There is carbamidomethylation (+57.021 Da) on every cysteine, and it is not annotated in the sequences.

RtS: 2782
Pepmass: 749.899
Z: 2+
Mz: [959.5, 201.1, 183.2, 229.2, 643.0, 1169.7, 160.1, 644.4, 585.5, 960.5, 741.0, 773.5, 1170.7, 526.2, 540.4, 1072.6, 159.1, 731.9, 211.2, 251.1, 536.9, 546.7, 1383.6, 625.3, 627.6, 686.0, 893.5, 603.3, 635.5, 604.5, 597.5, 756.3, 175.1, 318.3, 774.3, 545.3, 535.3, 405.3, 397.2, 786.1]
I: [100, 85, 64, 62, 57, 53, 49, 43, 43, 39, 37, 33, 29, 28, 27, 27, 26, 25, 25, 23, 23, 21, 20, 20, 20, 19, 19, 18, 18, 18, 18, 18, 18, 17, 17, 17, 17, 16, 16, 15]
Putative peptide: DLTPLWEVNLNGK
Reliability: 0.99
Modifications: none
Formula: C68H107N17O21
Monoisotopic mass: 1497.7827 Da
Precursor neutral mass: 1497.783 Da
Peak annotations:
mz,ion
159.1,immonium W
201.1,a2
211.2,b2-H2O
229.2,b2
318.3,y3
536.9,y9(2+)
540.4,b5
545.3,y5
585.5,y10(2+)
644.4,y6
741.0,p-H2O(2+)
773.5,y7
774.3,y7 isotope
959.5,y8
960.5,y8 isotope
1072.6,y9
1169.7,y10
1170.7,y10 isotope

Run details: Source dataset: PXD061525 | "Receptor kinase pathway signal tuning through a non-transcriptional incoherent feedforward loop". Sample: Arabidopsis thaliana. Sample conditions: treatment: CLE45 peptide; material: seedlings; dose: 20 nM; time: 2 h treatment; extract: anti-GFP immunoprecipitate, MAKR5 gel band 60-100 kDa. The digestion used trypsin. Data were collected on Orbitrap Fusion. Fragment tolerance: 0.5 m/z.